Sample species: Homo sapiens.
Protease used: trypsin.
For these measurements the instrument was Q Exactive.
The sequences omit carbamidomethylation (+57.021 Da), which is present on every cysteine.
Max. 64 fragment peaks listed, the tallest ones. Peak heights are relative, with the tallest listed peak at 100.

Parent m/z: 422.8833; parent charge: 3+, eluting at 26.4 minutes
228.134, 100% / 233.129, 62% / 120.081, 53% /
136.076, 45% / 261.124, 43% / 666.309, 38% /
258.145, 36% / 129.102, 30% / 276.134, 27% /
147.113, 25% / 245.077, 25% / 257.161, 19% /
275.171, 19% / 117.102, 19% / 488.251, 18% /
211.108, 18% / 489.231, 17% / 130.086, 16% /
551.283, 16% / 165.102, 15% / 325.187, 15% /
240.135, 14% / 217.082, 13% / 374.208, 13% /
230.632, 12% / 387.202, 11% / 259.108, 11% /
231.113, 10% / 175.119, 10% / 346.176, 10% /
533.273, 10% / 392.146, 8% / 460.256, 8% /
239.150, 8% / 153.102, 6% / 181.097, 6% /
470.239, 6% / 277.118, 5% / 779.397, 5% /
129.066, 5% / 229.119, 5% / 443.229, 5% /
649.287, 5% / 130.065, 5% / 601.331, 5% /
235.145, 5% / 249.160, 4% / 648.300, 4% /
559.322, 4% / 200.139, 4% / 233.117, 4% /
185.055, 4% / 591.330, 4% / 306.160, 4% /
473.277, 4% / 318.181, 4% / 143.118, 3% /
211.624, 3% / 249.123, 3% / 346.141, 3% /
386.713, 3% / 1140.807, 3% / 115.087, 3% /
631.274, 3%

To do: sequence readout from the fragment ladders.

Given a precursor m/z of 422.8833 and a charge of 3+, the neutral mass equals 1265.628 Da.

We read the y series from the C-terminus, starting from water plus a proton (19.018):
y1 147.113: +128.095 = K
y2 275.171: +128.058 = Q
y4 551.283: +276.112 = a gap that fits E + F (order open)
y5 666.309: +115.026 = D
y6 779.397: +113.088 = L/I
From the last y ion to the intact peptide (MH+): 487.24 = an unread stretch

b ions read from the N-terminal end; the starting point is a proton (1.007):
b2 228.134: +227.127 = a gap that fits A + R, or L/I + N, or Q + V (order open)
b3 325.187: +97.053 = P
b4 488.251: +163.064 = Y
b5 601.331: +113.080 = L/I

From these steps alone: [gap 227.127]PYLD[gap 276.112]QK. I and L are not distinguished.

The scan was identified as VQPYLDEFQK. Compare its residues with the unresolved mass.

The gap of 227.127 is VQ, calculated 227.127.
The gap of 276.112 is EF, calculated 276.111.
The whole peptide comes to 1265.629 Da, against 1265.628 measured.

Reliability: near certain, 99%
Assignments: 120.081: imm. F | 129.102: y1-H2O | 130.086: y1-NH3 | 136.076: imm. Y | 147.113: y1 | 200.139: a2 | 211.108: b2-NH3 | 211.624: y3^2 | 217.082: int(DE-CO) | 228.134: b2 | 229.119: int(LD) | 233.129: int(PY-CO) | 245.077: int(DE) | 249.123: int(EF-CO) | 257.161: y2-H2O | 258.145: y2-NH3 | 259.108: int(EF-H2O) | 261.124: int(PY) | 275.171: y2 | 276.134: int(FQ) | 277.118: int(EF) | 325.187: b3 | 374.208: int(PYL) | 392.146: int(DEF) | 460.256: a4 | 470.239: b4-H2O | 488.251: b4 | 489.231: int(PYLD) | 533.273: y4-H2O | 551.283: y4 | 601.331: b5 | 648.300: y5-H2O | 649.287: y5-NH3 | 666.309: y5 | 779.397: y6